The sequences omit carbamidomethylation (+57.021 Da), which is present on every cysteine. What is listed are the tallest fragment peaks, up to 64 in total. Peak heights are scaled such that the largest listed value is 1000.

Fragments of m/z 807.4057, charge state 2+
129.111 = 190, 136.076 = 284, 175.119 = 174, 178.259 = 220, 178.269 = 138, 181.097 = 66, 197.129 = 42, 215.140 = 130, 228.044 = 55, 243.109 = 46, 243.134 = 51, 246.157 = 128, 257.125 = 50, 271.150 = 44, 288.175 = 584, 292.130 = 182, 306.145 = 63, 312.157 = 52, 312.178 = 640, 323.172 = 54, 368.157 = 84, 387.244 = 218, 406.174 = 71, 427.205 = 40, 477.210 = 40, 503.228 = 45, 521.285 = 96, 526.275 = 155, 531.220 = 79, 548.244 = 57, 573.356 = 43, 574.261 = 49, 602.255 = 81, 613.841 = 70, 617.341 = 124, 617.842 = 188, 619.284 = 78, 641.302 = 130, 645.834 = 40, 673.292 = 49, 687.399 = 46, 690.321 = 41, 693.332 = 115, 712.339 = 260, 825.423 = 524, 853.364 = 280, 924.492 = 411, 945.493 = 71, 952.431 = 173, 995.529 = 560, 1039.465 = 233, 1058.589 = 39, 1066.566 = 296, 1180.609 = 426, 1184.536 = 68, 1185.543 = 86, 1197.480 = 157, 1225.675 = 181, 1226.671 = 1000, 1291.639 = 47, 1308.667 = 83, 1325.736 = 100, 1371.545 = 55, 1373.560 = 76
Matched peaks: 175.12 y1 +R; 312.18 y2 +H; 427.21 y3 +D; 526.28 y4 +V; 641.30 y5 +D; 712.34 y6 +A; 825.42 y7 +L; 924.49 y8 +V; 995.53 y9 +A; 1066.57 y10 +A; 1180.61 y11 +N; 1308.67 y12 +Q; 306.15 b3 +AAY; 548.24 b5 +QN; 619.28 b6 +A; 690.32 b7 +A; 1291.64 y12-NH3; 645.83 y12-H2O++; 531.22 b5-NH3; 602.26 b6-NH3; 673.29 b7-NH3; 243.11 internal-QN; 257.13 internal-NAA; 292.13 internal-YQ; 406.17 internal-YQN; 477.21 internal-AYQN; 136.08 imm Y
First choice: AAYQNAAVLADVDHR
ID confidence: 99%
Alternative assignments: n/a
PTMs: none
Chemical formula: C69H108N22O23
Theoretical neutral mass: 1612.7958 Da
Mass error: +0.7 ppm
Cleavages seen: 12 of 14
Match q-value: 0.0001
Taxon: Rhizobium etli
Neutral mass: 1612.797 Da
Order taken from the database: A1-Y3

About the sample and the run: Taxonomy: Rhizobium etli CFN 42. Cells lysed in urea/CHAPS, reduced, alkylated with IAA, ethanol-precipitated, lysines chemically acetylated, trypsin-digested, SDC removed; nano-LC-MS/MS on Orbitrap, MaxQuant label-free identification. Sample conditions: strain: CFN42; material: free-living cells; setting: free-living culture; time: 6 h growth; medium: minimal medium with ammonium chloride and succinate. The sample was digested using trypsin. Instrument: LTQ (fragmentation by HCD).